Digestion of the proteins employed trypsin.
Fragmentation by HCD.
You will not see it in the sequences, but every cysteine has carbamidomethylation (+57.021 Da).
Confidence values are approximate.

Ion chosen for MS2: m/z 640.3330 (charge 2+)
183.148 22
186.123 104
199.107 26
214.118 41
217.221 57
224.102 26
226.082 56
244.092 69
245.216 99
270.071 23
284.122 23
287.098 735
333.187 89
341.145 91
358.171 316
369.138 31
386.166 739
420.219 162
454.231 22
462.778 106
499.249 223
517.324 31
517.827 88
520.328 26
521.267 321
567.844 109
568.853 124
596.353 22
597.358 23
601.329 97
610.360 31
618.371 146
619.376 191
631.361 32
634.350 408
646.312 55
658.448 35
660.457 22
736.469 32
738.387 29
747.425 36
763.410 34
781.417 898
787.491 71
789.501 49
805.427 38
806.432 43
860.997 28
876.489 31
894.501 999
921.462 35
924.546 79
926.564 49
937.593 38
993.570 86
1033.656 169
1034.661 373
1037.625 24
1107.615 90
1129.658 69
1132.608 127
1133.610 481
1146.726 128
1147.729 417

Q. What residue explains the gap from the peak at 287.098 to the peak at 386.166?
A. The distance between the peaks is 99.068, which fits the residue mass of valine (V), 99.068.

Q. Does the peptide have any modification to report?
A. Yes, this peptide carries carbamylation on the N-terminus.

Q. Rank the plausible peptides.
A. (+43.01)-ENVLFLTSGTR (high)

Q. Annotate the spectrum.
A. 894.501 y8, 781.417 y7, 386.166 b3, 287.098 b2, 634.350 y6, 521.267 y5, 358.171 a3, 499.249 b4, 420.219 y4, 186.123 int NV-CO, 1107.615 y10, 333.187 y3, 993.570 y9, 646.312 b5, 214.118 int NV, 763.410 y7-H2O, 876.489 y8-H2O, 369.138 b3-NH3, 270.071 b2-NH3

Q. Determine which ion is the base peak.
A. The signal at m/z 894.501 corresponds to y8, namely the last 8 residues (LFLTSGTR), charge 1+.